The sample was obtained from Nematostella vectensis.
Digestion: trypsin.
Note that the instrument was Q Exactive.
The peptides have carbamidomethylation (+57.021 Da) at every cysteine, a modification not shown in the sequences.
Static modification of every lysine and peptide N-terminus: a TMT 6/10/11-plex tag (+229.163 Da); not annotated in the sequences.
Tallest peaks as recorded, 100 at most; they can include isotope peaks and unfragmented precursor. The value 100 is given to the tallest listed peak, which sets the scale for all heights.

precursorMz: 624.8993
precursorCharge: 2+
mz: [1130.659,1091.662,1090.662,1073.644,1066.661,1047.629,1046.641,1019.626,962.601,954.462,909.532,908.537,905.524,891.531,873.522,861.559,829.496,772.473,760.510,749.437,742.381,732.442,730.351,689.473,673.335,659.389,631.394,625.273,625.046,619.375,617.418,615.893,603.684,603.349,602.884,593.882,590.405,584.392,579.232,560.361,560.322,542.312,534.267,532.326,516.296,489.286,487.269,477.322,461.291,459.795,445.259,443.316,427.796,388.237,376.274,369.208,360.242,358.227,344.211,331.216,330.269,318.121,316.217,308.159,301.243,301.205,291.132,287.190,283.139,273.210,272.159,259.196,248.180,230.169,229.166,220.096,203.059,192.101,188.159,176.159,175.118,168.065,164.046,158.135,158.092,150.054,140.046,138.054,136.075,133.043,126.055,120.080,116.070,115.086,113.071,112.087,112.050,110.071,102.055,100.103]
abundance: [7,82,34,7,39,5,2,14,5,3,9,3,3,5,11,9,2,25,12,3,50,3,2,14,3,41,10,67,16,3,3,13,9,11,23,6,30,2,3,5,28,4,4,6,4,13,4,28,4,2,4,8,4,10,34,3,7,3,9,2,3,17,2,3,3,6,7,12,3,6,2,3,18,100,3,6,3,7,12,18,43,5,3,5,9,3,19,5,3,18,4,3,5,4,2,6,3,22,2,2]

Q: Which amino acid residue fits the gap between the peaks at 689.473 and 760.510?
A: Observed 71.037, residue mass 71.037, matched to alanine (A).

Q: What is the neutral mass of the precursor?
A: Neutral mass = 2 × (m/z − 1.00728) = 1247.784 Da.

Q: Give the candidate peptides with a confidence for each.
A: GTTAVLTK
Est. probability: 99%

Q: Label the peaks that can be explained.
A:
ion	m/z
y1	376.274
y2	477.322
y3	590.405
y4	689.473
y5	760.510
y6	861.559
y7	962.601
b1	287.190
b2	388.237
b3	489.286
b4	560.322
b5	659.389
b6	772.473
b7	873.522
b4-H2O	542.312
a1	259.196
a2	360.242
a3	461.291
a4	532.326
a5	631.394
precursor-H2O 2+	615.893
int TAV	272.159
intact tag	230.169

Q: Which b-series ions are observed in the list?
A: b1, b2, b3, b4, b5, b6 and b7.

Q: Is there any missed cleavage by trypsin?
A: Zero missed sites.

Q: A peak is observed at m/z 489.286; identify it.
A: The annotation at m/z 489.286 is b3, which stands for the first 3 residues (GTT), charge 1+.